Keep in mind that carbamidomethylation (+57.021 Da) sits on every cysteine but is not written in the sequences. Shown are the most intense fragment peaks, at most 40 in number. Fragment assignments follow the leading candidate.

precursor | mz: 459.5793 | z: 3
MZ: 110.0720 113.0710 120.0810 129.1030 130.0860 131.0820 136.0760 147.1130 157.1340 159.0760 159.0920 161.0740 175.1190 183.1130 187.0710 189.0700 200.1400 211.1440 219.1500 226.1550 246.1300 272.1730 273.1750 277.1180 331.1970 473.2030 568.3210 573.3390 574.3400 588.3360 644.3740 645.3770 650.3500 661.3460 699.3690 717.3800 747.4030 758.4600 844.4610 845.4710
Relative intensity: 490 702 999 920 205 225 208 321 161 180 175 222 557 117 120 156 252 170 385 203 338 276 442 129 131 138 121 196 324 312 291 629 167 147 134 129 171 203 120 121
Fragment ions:
  147.1130 y1 +K
  588.3360 y6
  717.3800 y7 +E
  845.4710 y8 +K
  189.0700 b2 +GM
  129.1030 y1-H2O
  130.0860 y1-NH3
  699.3690 y7-H2O
  161.0740 a2
  120.0810 Imm-F
Plausible peptides:
1) GMVFPKEPSGTVK (90%)
PTMs: none
Share of listed intensity explained: 31%
Bonds covered: 5 of 12
Protein match: T-complex protein 1 subunit theta (NCU07567, Q7S1Y6)
Residues: 220-232
Organism: Neurospora crassa
Precursor neutral mass: 1375.716 Da
Order taken from the database: G1-M2, V3-P5, P8-V12

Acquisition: Organism(s): Neurospora crassa. Sample details: strain: FGSC 2489; genotype: wild type; medium: Vogel's salts, pre-grown on 2% sucrose; treatment: D-galacturonic acid + L-rhamnose; dose: 1 mM each; time: 2 minute. Digestion: trypsin. The instrument was Q Exactive.